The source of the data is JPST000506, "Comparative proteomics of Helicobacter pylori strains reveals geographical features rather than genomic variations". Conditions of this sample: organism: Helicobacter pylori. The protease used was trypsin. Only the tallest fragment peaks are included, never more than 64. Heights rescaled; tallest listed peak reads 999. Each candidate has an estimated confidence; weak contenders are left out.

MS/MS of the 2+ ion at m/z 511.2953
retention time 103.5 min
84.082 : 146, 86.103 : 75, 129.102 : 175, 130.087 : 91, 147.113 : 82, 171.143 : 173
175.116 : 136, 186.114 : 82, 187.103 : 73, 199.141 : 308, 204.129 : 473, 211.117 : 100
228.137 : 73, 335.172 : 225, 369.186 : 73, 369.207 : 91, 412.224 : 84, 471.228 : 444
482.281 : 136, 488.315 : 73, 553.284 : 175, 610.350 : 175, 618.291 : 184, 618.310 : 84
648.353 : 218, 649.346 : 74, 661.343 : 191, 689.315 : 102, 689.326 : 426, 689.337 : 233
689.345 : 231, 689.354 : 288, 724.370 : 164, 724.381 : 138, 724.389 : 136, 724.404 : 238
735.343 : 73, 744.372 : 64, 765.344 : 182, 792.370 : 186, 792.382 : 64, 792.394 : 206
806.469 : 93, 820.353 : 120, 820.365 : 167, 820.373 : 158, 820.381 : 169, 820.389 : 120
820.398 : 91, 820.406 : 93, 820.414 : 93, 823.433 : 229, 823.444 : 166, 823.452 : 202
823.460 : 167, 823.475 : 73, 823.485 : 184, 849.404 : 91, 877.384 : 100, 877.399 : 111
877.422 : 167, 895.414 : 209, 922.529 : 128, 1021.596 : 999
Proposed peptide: VVVNQLH(cam)R (about even)
Interpreted peaks: 175.116 -> y1, 199.141 -> b2, 369.207 -> y2, 412.224 -> y6^2, 482.281 -> y3, 610.350 -> y4, 724.381 -> y5, 823.452 -> y6, 922.529 -> y7